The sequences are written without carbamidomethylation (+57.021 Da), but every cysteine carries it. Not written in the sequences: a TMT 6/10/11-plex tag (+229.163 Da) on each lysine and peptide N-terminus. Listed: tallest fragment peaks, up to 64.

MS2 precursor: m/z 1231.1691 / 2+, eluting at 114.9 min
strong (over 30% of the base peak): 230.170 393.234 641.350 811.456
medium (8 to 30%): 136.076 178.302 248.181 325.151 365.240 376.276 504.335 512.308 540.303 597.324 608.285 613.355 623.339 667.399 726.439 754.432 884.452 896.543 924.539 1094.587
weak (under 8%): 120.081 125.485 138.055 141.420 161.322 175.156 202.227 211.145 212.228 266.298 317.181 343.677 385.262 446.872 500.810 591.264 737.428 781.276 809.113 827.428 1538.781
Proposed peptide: YFTLGLPTGSTPLGCYQK
Certainty: high, 99%
Alternative assignments: none
Chemical formula: C108[13C]8H179N23[15N]2O31S | Backbone bonds with an ion: 12 of 17 | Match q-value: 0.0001
Interpreted peaks: 230.170 = tag ion | 811.456 = b5 | 641.350 = b3 | 393.234 = b1 | 540.303 = b2 | 365.240 = a1 | 1094.587 = y7 | 376.276 = y1 | 613.355 = a3 | 504.335 = y2 | 924.539 = b6 | 896.543 = a6 | 667.399 = y3 | 754.432 = b4 | 726.439 = a4 | 884.452 = y5 | 623.339 = b3-H2O | 136.076 = immonium Y | 512.308 = a2 | 591.264 = int. PLGCY | 827.428 = y4 | 211.145 = int. LP | 120.081 = immonium F

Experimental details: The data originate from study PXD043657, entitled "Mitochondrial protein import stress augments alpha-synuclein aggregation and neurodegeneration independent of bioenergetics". The sample was obtained from Mus musculus. Digestion was done with trypsin. Data were collected on Orbitrap Fusion Lumos.